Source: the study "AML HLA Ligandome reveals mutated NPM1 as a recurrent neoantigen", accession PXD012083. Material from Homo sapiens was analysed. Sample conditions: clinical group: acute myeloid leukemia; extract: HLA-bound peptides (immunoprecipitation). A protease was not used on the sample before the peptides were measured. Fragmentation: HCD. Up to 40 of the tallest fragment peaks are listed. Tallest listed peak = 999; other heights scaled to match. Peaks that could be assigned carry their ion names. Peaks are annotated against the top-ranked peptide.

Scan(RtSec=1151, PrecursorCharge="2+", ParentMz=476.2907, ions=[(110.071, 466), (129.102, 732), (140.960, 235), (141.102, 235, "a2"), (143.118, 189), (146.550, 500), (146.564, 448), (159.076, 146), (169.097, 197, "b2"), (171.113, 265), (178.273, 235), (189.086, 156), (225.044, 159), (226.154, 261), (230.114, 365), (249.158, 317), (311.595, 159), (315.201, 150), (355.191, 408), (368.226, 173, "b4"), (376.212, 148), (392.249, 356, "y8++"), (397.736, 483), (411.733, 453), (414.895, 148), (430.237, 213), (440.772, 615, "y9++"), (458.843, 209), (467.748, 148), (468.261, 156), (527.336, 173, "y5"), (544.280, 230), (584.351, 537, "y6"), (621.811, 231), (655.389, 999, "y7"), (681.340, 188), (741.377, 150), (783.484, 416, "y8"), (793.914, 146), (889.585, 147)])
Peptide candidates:
1) APKAGPGVVR - likely
2) APKASRPPK - long shot